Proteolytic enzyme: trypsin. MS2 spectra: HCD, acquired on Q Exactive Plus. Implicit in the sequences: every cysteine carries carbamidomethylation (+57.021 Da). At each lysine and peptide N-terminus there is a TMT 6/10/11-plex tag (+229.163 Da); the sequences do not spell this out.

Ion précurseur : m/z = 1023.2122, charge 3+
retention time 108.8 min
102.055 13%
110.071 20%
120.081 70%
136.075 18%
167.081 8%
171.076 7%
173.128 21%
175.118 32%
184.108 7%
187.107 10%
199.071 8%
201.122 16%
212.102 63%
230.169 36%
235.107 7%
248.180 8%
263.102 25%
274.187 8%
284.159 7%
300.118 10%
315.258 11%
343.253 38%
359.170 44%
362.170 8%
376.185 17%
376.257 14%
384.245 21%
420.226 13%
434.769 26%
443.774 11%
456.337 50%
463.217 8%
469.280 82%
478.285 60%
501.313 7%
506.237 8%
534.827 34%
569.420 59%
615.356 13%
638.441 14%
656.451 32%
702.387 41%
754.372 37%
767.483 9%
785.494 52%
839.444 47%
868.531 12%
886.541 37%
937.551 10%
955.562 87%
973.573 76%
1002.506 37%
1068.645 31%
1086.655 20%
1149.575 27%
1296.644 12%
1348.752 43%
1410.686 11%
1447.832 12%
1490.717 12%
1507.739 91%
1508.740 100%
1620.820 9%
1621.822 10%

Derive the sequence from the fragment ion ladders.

For precursor m/z 1023.2122 and charge 3+: neutral mass 3066.615 Da.

Take water plus a proton (19.018) as the start and read the y series from the C-terminus:
y1 175.118: +156.100 = R
y2 274.187: +99.069 = V
y4 501.313: +227.126 = perhaps A + R, or L/I + N, or Q + V (order unknown)
y5 615.356: +114.043 = N
y6 702.387: +87.031 = S
y7 839.444: +137.057 = H
y8 1002.506: +163.062 = Y
y9 1149.575: +147.069 = F
y10 1296.644: +147.069 = F
y11 1410.686: +114.042 = N
y12 1507.739: +97.053 = P
y13 1620.820: +113.081 = L/I
End of the y ladder to MH+: 1446.80 = a gap, not read here

b ladder, starting at 1.007 for a proton, read from the N-terminus:
b1 343.253: +342.246 = L/I with the terminal +229.16
b2 456.337: +113.084 = L/I
b3 569.420: +113.083 = L/I
b4 656.451: +87.031 = S
b5 785.494: +129.043 = E
b6 886.541: +101.047 = T
b7 973.573: +87.032 = S
b8 1086.655: +113.082 = L/I
b10 1348.752: +262.097 = perhaps D + F, or M + M (order unknown)
b11 1447.832: +99.080 = V

These singly charged ions give only part of the sequence: LLLSETSL[262.097]VLPNFFYHSN[227.126]VR. L is written for L/I.

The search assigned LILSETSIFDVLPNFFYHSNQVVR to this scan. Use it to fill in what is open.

262.097 Da is FD, whose residues add up to 262.095.
227.126 Da is QV, whose residues add up to 227.127.
The peptide's calculated mass is 3066.638 Da.

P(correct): 0.99
Labelled peaks:
102.06 imm. E
110.07 imm. H
120.08 imm. F
136.08 imm. Y
173.13 int. LS-CO
175.12 y1
184.11 int. PN-CO
201.12 int. LS
212.10 int. PN
230.17 cleaved tag
235.11 int. FD-CO
263.10 int. FD
274.19 y2
315.26 a1
343.25 b1
359.17 int. PNF
362.17 int. FDV
376.19 int. IFD
420.23 y7²⁺
456.34 b2
463.22 int. SIFD
501.31 y4
506.24 int. PNFF
569.42 b3
615.36 y5
638.44 b4-H2O
656.45 b4
702.39 y6
754.37 y12²⁺
767.48 b5-H2O
785.49 b5
839.44 y7
868.53 b6-H2O
886.54 b6
955.56 b7-H2O
973.57 b7
1002.51 y8
1068.65 b8-H2O
1086.66 b8
1149.58 y9
1296.64 y10
1348.75 b10
1410.69 y11
1447.83 b11
1490.72 y12-NH3
1507.74 y12
1508.74 y12 iso1
1620.82 y13
1621.82 y13 iso1